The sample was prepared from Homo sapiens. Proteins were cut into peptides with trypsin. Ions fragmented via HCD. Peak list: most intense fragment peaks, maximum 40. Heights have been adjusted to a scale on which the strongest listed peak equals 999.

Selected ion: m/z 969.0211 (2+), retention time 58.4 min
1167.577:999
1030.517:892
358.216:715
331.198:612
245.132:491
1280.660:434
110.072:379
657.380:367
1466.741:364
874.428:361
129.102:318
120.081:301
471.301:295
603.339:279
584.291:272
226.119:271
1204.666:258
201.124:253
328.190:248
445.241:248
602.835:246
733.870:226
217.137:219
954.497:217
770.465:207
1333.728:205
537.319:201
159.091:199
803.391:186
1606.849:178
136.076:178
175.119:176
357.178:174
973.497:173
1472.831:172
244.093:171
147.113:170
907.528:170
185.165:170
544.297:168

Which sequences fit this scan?
MLLIWLHGVATAGENPSK
Match confidence: high, 99%

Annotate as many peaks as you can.
110.072 is imm. H, 129.102 is y1-H2O+, 147.113 is y1+, 159.091 is imm. W, 217.137 is a2+, 244.093 is int(EN), 245.132 is b2+, 331.198 is y3+, 358.216 is b3+, 445.241 is y4+, 471.301 is b4+, 584.291 is y12++, 657.380 is b5+, 733.870 is y14++, 770.465 is b6+, 803.391 is y8+, 874.428 is y9+, 907.528 is b7+, 973.497 is y10+, 1030.517 is y11+, 1167.577 is y12+, 1280.660 is y13+, 1466.741 is y14+, 1606.849 is b15+

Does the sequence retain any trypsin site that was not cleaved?
No site was missed.